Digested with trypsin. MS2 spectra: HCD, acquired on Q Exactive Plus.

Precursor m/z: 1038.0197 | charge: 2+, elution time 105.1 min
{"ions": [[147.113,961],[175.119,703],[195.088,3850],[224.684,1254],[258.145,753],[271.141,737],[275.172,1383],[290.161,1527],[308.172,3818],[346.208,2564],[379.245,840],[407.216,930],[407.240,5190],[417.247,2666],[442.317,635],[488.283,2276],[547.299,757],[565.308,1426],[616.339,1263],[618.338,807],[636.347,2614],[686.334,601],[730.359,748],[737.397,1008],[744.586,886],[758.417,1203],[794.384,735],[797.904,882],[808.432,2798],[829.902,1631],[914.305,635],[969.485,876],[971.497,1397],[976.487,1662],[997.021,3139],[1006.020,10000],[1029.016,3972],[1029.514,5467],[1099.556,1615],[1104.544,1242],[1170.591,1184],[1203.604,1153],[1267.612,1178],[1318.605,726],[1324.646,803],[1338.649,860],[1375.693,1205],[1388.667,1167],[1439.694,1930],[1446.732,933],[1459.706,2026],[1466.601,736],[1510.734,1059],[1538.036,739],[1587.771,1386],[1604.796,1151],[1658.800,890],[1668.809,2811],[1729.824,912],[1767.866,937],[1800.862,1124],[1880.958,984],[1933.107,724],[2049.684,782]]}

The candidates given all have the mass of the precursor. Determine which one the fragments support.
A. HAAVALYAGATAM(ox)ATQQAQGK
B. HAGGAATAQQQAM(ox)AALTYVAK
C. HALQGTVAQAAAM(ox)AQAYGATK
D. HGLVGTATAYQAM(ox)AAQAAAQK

Option D. Count the b and y ions that match: 2 for A, 2 for B, 2 for C and 36 for D.

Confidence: confident
Fragment assignments: [(1006.020, "precursor-CH4SO++"), (1029.514, "precursor-NH3++"), (407.240, "b4"), (1029.016, "precursor-H2O++"), (195.088, "b2"), (308.172, "b3"), (1668.809, "y17"), (808.432, "b9"), (417.247, "y4"), (636.347, "b7"), (346.208, "y3"), (488.283, "y5"), (1459.706, "b15"), (1439.694, "y14"), (976.487, "y10"), (829.902, "b17++"), (1099.556, "b11"), (290.161, "b3-H2O"), (565.308, "b6"), (971.497, "b10"), (1587.771, "b16"), (275.172, "y2"), (616.339, "y6"), (1104.544, "y11"), (1375.693, "y14-CH4SO"), (758.417, "y8"), (1170.591, "b12"), (1267.612, "y12"), (1388.667, "b14"), (1604.796, "y17-CH4SO"), (1800.862, "b19"), (1510.734, "y15"), (737.397, "b8"), (1880.958, "y19"), (147.113, "y1"), (1767.866, "y18"), (1446.732, "y15-CH4SO"), (1729.824, "b18"), (1658.800, "b17"), (969.485, "y20++"), (1338.649, "y13"), (379.245, "a4"), (618.338, "b7-H2O"), (547.299, "b6-H2O"), (258.145, "y2-NH3"), (730.359, "b15++"), (271.141, "int AAQ"), (794.384, "b16++")]